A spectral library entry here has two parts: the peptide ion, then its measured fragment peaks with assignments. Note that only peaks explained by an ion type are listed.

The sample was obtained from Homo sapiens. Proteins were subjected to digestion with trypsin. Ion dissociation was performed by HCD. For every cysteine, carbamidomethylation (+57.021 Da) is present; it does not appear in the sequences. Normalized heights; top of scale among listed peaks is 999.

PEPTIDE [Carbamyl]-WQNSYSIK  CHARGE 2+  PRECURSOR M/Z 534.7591
101.07 313 immonium Q
129.10 150 y(1)-H2O
130.09 131 y(1)-NH3
136.08 259 immonium Y
147.11 367 y(1)
159.09 999 immonium W
173.13 49 internal SI-CO
201.12 34 internal SI
202.10 425 a(1)
230.09 370 b(1)
242.18 38 y(2)-H2O
260.20 132 y(2)
341.12 53 b(2)-NH3
347.23 235 y(3)
358.15 46 b(2)
452.18 36 internal NSYS
510.29 40 y(4)
559.23 33 b(4)
597.32 242 y(5)
694.34 63 y(6)-NH3
711.37 835 y(6)
821.42 50 y(7)-H2O
822.40 680 y(7)-NH3
839.43 782 y(7)
Probability correct: 0.99